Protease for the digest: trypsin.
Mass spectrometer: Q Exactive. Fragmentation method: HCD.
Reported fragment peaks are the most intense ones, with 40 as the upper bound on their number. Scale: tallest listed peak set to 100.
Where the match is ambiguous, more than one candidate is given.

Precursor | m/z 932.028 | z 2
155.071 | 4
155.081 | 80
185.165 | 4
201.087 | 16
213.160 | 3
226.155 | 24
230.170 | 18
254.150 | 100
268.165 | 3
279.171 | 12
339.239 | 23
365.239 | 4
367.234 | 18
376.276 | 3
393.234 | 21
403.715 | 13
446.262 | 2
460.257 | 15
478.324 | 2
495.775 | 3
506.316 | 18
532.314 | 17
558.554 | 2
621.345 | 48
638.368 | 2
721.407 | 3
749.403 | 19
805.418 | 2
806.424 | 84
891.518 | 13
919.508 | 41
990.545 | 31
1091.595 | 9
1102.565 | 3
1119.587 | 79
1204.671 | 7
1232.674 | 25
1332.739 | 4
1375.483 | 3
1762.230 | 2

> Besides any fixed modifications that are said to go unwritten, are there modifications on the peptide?
Yes, list a TMT 6/10/11-plex tag on the N-terminus.

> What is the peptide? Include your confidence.
[TMT6plex]-YIDQGIAELVPGVLF 99%

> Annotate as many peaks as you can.
279.171: y(2), 532.314: y(5), 393.234: b(1), 506.316: b(2), 621.345: b(3), 749.403: b(4), 806.424: b(5), 919.508: b(6), 990.545: b(7), 1119.587: b(8), 1232.674: b(9), 1102.565: b(8)-NH3, 365.239: a(1), 478.324: a(2), 721.407: a(4), 891.518: a(6), 1091.595: a(8), 1204.671: a(9), 155.081: PG internal, 185.165: LV-CO internal, 201.087: AE internal, 213.160: LV internal, 254.150: VPG internal, 367.234: LVPG internal, 230.170: tag ion

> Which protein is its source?
RuvB-like 1 (RUVBL1, Q9Y265), residues 286 to 300.

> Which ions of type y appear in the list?
y2 and y5.

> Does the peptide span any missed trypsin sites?
The peptide contains none.

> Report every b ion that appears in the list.
b1, b2, b3, b4, b5, b6, b7, b8 and b9.